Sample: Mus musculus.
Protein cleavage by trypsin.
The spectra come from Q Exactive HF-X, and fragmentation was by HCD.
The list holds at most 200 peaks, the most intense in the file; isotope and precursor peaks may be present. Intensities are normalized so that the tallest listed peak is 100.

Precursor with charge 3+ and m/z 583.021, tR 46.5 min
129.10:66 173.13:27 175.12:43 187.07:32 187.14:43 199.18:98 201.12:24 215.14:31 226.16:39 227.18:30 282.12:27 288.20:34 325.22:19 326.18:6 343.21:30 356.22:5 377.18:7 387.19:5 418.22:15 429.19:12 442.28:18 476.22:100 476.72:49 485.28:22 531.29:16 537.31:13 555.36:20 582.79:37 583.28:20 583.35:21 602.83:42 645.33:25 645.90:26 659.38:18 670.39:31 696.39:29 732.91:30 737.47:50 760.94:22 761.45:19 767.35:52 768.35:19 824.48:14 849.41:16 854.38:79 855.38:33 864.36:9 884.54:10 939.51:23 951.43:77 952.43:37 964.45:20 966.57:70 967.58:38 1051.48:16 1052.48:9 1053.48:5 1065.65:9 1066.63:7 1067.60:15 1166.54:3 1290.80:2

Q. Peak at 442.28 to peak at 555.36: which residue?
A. The match is leucine or isoleucine (L/I): gap 113.08, residue mass 113.08.

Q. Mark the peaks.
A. y1 at 175.12, a2 at 199.18, b2 at 227.18, internal PKV at 325.22, y3-NH3 at 326.18, y3 at 343.21, b3 at 356.22, y4 at 442.28, y5 at 555.36, y12++ at 645.90, y6 at 670.39, y14++ at 760.94, y14++ 13C at 761.45, y9 at 966.57, y9 13C at 967.58, y10 at 1065.65, y12 at 1290.80

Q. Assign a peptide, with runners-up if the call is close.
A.
#1 LIETPKVPAKDLVPAR, probability 0.99